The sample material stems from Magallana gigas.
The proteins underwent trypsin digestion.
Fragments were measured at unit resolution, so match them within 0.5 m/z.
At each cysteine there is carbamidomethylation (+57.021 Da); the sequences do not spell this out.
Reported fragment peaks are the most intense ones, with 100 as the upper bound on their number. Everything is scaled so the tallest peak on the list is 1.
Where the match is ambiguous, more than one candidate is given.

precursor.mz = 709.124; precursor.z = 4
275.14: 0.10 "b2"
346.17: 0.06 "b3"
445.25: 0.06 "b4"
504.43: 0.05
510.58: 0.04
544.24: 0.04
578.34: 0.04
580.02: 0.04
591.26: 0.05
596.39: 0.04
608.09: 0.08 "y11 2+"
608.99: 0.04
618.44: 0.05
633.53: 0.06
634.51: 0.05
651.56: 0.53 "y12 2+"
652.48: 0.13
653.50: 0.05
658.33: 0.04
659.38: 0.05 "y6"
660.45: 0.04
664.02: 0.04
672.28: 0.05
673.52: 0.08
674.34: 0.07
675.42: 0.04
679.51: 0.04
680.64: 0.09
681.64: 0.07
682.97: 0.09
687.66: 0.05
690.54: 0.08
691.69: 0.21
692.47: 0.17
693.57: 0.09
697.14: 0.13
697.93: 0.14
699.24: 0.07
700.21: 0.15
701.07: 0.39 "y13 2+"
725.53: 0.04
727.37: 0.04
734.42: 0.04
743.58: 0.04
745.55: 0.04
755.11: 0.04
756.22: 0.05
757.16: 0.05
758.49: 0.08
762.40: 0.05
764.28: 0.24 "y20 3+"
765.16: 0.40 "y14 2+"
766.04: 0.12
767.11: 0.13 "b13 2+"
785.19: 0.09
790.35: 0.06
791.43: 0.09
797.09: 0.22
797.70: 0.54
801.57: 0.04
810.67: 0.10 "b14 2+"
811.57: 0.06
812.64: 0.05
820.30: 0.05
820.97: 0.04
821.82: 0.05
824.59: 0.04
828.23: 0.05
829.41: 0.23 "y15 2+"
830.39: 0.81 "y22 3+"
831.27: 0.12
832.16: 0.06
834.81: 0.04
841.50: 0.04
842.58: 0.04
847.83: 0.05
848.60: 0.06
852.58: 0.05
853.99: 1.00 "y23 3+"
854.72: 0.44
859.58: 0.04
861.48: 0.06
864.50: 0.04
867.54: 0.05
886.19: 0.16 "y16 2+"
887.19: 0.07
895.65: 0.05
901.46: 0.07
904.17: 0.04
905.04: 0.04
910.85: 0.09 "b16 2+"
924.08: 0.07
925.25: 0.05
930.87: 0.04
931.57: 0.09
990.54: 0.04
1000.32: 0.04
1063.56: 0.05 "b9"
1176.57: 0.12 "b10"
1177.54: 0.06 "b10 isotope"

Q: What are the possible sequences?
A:
1) NCAVVYKDLLEQVSTVVQKPSQEAK (confident)